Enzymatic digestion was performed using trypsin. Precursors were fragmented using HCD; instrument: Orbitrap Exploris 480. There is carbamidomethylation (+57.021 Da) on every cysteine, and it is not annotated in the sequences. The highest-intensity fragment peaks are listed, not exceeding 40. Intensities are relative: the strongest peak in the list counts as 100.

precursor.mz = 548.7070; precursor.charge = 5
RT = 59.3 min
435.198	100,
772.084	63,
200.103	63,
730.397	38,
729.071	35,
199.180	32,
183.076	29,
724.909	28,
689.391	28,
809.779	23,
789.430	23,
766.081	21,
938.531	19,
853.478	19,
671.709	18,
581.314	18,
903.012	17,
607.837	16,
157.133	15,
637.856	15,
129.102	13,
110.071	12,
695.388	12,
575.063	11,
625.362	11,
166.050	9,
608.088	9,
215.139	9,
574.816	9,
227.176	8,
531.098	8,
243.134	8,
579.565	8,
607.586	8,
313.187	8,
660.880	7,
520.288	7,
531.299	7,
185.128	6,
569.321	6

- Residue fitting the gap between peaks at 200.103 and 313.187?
  The spacing comes out at 113.084. That corresponds to leucine or isoleucine (L/I), residue mass 113.084.

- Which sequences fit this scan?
  - AQIIETAHAVKEAGATFLRGGAFKPR [confident, 99%]

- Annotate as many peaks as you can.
  immonium H: 110.071
b2-17: 183.076
internal II-28: 199.180
b2: 200.103
internal IE-28: 215.139
internal II: 227.176
internal IE: 243.134
b3: 313.187
y16^3+: 569.321
y11^2+: 625.362
y12^2+: 660.880
y19^3+: 671.709
y13^2+: 689.391
y20^3+: 695.388
y14^2+: 724.909
y21^3+: 729.071
y22^3+: 772.084
y15^2+: 789.430
y23^3+: 809.779
y16^2+: 853.478
y17^2+: 903.012
y18^2+: 938.531